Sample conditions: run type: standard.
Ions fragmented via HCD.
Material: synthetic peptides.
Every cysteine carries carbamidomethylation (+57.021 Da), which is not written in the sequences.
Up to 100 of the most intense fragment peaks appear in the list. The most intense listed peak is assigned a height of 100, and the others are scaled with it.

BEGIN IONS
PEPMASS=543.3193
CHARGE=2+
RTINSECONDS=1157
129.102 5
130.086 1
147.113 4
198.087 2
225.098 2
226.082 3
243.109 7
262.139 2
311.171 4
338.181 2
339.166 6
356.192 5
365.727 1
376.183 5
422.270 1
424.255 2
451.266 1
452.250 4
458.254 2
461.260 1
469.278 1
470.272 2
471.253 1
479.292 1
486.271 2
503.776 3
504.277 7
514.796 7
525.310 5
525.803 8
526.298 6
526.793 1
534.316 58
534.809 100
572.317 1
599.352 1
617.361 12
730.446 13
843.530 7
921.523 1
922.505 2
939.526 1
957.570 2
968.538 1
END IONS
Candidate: QNIILKNDK
Certainty: near certain
PTMs: none | Monoisotopic mass: 1084.6241 Da | Error: -0.0 ppm | Intensity explained: 86% | Backbone bonds with an ion: 8 of 8 | Observed mass: 1084.624 Da | Residues the ladder does not order: none
Marked peaks: 147.113 -> y1, 262.139 -> y2, 376.183 -> y3, 504.277 -> y4, 617.361 -> y5, 730.446 -> y6, 365.727 -> y6++, 843.530 -> y7, 422.270 -> y7++, 957.570 -> y8, 479.292 -> y8++, 243.109 -> b2, 356.192 -> b3, 469.278 -> b4, 939.526 -> b8, 470.272 -> b8++, 129.102 -> y1-H2O, 130.086 -> y1-NH3, 486.271 -> y4-H2O, 599.352 -> y5-H2O, 225.098 -> b2-H2O, 226.082 -> b2-NH3, 338.181 -> b3-H2O, 339.166 -> b3-NH3, 451.266 -> b4-H2O, 452.250 -> b4-NH3, 921.523 -> b8-H2O, 922.505 -> b8-NH3, 461.260 -> b8-H2O++, 534.316 -> prec-H2O++, 534.809 -> prec-NH3++, 471.253 -> int. LKND